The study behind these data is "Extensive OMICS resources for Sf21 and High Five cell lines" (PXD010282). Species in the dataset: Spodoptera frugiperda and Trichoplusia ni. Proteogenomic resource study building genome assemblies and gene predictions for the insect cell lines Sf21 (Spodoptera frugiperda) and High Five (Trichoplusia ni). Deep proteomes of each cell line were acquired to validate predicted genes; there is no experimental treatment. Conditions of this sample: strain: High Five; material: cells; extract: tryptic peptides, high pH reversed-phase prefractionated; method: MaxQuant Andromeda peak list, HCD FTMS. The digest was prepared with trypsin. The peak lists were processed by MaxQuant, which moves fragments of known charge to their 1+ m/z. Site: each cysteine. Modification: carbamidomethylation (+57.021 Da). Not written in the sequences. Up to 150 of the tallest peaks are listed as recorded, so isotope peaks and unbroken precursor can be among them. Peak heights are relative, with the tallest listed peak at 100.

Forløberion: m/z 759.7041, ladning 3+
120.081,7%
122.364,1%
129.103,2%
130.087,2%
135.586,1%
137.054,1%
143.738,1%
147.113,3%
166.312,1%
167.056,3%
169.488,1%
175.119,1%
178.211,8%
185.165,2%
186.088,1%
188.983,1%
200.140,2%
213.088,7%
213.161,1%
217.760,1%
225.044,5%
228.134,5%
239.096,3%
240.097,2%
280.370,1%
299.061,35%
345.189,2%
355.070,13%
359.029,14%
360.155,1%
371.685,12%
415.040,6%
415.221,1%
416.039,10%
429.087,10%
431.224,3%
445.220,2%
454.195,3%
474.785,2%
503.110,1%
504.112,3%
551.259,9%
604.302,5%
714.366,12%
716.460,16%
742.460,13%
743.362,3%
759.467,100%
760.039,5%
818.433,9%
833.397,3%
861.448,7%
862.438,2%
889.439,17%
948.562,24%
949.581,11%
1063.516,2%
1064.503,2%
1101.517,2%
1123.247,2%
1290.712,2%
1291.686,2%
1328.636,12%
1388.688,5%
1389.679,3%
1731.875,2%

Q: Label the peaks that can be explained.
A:
ion	m/z
y1 +K	147.113
y5	604.302
y7 +TI	818.433
y9 +NM	1063.516
y12 +PDL	1388.688
b3 +STR	345.189
b6^2+ +PYH	371.685
b7 +F	889.439
b7^2+	445.220
b9 +PD	1101.517
b9^2+	551.259
b11 +LN	1328.636
y1-18	129.103
y1-17	130.087
FPD internal	360.155
imm F	120.081
y12 isotope	1389.679

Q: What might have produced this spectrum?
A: STRPYHFPDLNMTIDENVK (prob. 0.99)